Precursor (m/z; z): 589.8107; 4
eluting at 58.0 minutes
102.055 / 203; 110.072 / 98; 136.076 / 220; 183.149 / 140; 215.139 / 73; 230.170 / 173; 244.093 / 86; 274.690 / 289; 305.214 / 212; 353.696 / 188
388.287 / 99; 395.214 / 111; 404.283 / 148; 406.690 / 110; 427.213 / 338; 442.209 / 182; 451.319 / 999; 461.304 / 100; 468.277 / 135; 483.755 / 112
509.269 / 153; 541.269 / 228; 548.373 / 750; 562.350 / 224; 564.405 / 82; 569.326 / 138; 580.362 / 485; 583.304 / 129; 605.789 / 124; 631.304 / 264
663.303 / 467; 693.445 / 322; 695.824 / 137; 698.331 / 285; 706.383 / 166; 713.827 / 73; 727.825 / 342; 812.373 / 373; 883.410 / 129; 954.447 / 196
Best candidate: (+304.21)-YDDNAAVVIDQEGNPK(+304.21)
Confidence: 99%
Molecular formula: C90[13C]14H164N22[15N]4O35; Backbone bonds with an ion: 8 of 15; Neutral mass: 2355.214 Da; Order not fixed by the main ion series: V7-N14
Peak annotations: y1 (451.319), y2 (548.373), y2++ (274.690), b1 (468.277), b2 (583.304), b3 (698.331), b4 (812.373), b5 (883.410), b6 (954.447), immonium E (102.055), immonium Y (136.076), whole tag (305.214)

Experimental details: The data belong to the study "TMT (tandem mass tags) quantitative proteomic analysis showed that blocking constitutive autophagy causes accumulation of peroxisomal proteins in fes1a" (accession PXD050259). Sample: Arabidopsis thaliana. Experimental condition: material: seedlings; medium: MS solid medium. The protease used was trypsin. Run on Q Exactive HF, fragmented with HCD.